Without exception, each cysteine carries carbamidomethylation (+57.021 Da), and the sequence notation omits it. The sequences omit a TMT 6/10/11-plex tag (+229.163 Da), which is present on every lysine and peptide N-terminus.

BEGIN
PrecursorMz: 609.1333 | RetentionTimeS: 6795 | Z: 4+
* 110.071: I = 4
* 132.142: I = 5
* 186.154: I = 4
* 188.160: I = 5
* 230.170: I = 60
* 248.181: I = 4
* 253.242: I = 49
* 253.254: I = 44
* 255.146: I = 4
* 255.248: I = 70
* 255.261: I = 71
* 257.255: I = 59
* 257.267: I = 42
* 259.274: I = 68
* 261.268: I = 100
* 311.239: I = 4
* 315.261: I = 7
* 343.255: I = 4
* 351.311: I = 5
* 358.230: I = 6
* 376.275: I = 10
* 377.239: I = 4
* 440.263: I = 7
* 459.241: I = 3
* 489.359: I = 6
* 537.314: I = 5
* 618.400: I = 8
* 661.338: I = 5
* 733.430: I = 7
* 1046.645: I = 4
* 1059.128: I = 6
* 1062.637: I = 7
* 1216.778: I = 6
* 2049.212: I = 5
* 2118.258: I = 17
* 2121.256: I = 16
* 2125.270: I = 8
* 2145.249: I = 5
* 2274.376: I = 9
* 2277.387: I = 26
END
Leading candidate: QSSELKVLKDELK
Probability correct: 90%
Modified residues: only the fixed ones; Elemental formula: C98[13C]16H197N21[15N]4O31; Precursor error: +0.6 ppm; Bonds covered: 6 of 12; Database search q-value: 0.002; Protein's organism: Mytilus galloprovincialis; Precursor neutral mass: 2432.504 Da
Marked peaks:
tag ion	230.170
b_1	358.230
y_1	376.275
y_2	489.359
y_3	618.400
b_4	661.338
y_4	733.430

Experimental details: The sample was taken from Mytilus galloprovincialis. Sample conditions: material: oocytes; multiplexed conditions: seawater control, DMSO 1.5 M, ethylene glycol 1.5 M, each cryoprotectant with flash freezing or monitored slow freezing; fraction: 6. The digesting enzyme was trypsin. Measured on LTQ Orbitrap Elite.